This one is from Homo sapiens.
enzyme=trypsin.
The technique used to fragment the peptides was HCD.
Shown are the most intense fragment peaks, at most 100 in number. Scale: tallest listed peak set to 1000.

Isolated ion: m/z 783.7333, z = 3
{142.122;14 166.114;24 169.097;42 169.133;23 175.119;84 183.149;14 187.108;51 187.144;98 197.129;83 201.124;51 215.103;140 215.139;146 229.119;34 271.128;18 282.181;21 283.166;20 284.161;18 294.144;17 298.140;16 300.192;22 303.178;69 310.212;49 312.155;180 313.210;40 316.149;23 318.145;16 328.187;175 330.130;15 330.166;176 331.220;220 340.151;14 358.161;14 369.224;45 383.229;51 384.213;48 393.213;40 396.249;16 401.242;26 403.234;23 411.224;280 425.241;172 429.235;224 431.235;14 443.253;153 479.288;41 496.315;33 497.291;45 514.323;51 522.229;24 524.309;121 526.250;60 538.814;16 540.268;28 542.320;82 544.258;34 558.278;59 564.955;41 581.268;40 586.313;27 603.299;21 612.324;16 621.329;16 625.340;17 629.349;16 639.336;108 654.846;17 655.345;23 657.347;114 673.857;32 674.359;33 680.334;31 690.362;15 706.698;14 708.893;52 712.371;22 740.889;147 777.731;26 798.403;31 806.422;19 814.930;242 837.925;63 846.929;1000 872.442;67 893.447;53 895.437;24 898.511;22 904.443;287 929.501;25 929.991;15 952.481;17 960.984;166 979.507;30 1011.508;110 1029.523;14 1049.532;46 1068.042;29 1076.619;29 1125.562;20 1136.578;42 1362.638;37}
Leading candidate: VDLTLDPDTAHPALM[+15.9949]LSPDRR
ID confidence: very strong
Could also be: -
Calculated mass: 2348.1794 Da | Intensity explained: 76% | Backbone bonds with an ion: 14 of 20 | Organism: Homo sapiens
Peak labels: {"166.114": "y2++", "169.097": "PA internal", "175.119": "y1", "187.108": "a2", "187.144": "LT-CO internal", "197.129": "LT-H2O internal", "201.124": "LS internal", "215.103": "b2", "215.139": "LT internal", "229.119": "DL internal", "282.181": "PAL internal", "300.192": "a3", "312.155": "DLT-H2O internal", "313.210": "y2-H2O", "328.187": "b3", "330.166": "DLT internal", "331.220": "y2", "401.242": "a4", "411.224": "b4-H2O", "429.235": "b4", "443.253": "DLTL internal", "514.323": "a5", "522.229": "PDTAH internal", "524.309": "b5-H2O", "542.320": "b5", "586.313": "y10++", "612.324": "y5-H2O", "629.349": "a6", "639.336": "b6-H2O", "654.846": "y11++", "655.345": "y11++ 13C", "657.347": "b6", "690.362": "y12++", "708.893": "y13-CH4SO++", "712.371": "y19+++", "740.889": "y13++", "777.731": "p-H2O+++", "798.403": "y14++", "814.930": "y15-CH4SO++", "837.925": "y15-H2O++", "846.929": "y15++", "872.442": "y7-H2O", "895.437": "y16-H2O++", "904.443": "y16++", "952.481": "b18++", "960.984": "y17++", "979.507": "y18-CH4SO++", "1011.508": "y18++", "1068.042": "y19++", "1125.562": "y20++"}